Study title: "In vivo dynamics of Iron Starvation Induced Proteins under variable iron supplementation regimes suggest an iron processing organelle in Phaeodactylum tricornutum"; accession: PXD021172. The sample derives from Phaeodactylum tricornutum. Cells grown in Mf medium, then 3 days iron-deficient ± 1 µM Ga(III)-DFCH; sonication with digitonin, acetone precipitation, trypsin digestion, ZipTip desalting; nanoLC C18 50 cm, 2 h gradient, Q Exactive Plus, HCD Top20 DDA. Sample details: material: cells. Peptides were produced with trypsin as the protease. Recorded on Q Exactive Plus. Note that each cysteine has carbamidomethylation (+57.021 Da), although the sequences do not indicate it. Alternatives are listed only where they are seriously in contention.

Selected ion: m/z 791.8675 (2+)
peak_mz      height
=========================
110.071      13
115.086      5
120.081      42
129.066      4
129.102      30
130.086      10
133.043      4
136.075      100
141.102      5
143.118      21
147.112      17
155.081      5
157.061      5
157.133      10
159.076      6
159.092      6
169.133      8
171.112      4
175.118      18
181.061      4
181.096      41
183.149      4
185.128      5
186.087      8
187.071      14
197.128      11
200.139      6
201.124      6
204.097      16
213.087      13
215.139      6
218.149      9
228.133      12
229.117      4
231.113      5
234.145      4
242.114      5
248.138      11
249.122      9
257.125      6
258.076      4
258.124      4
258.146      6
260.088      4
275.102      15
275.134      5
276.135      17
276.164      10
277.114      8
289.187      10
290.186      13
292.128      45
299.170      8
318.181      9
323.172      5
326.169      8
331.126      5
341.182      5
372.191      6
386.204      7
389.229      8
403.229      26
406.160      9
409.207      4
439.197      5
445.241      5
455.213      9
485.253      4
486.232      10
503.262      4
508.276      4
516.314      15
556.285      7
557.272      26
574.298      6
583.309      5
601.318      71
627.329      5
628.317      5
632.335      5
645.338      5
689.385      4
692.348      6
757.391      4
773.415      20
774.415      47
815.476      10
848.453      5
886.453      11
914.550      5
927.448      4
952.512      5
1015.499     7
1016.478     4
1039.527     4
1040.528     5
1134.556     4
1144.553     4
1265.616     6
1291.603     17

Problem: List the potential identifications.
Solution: YQFEELGDPDIEK
Confidence in the match: 99%

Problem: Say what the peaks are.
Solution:
147.112  y1
601.318  y5
886.453  y8
1015.499  y9
1291.603  y11
292.128  b2
439.197  b3
129.102  y1-H2O
130.086  y1-NH3
258.146  y2-H2O
583.309  y5-H2O
275.102  b2-NH3
326.169  internal PDI
406.160  internal FEE
455.213  internal PDIE
120.081  immonium F
136.075  immonium Y

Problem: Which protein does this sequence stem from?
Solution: Uncharacterized protein (PTTT1_LOCUS23748, A0A8J9S9J5), residues 154 to 166.

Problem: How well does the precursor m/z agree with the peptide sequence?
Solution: The computed m/z is 791.8672; the error is therefore +0.4 ppm.

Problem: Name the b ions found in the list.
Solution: b2 and b3.

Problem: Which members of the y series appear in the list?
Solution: y1, y5, y8, y9 and y11.